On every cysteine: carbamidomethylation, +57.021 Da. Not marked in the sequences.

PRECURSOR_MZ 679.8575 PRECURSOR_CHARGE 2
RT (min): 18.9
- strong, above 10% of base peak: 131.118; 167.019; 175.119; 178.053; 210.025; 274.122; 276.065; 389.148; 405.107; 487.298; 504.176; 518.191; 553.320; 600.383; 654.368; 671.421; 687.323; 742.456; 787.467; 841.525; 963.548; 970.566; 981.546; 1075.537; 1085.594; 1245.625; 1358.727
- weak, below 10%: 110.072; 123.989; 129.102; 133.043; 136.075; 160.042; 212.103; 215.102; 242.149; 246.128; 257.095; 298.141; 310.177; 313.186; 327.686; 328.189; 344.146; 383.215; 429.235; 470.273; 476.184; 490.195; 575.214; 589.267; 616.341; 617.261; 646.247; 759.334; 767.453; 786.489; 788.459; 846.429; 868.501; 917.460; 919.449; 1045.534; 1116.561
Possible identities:
- ICDEVAAIPSKR 99%
Theoretical neutral mass: 1357.7024 Da
Matched intensity: 57%
Bond coverage: 9 of 11
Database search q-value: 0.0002
Order taken from the database: P9-K11
Fragment annotation: 133.043: imm C(cam), 175.119: y1, 242.149: int(VAA), 246.128: a2, 274.122: b2, 276.065: int(CD), 313.186: int(PSK), 344.146: int(DEV), 389.148: b3, 405.107: int(CDE), 470.273: y4-NH3, 487.298: y4, 490.195: a4, 504.176: int(CDEV), 518.191: b4, 589.267: a5, 600.383: y5, 617.261: b5, 671.421: y6, 742.456: y7, 759.334: b7, 841.525: y8, 970.566: y9, 1085.594: y10, 1245.625: y11

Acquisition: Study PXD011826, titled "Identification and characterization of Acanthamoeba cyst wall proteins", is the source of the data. The analysed material came from Acanthamoeba castellanii str. Neff. Proteomic identification of cyst wall proteins of Acanthamoeba castellanii from purified mature cyst walls. Biological replicates were digested in solution or in gel with trypsin or chymotrypsin and analysed by LC-MS/MS to identify lectin families. Peptides were generated by digestion with trypsin.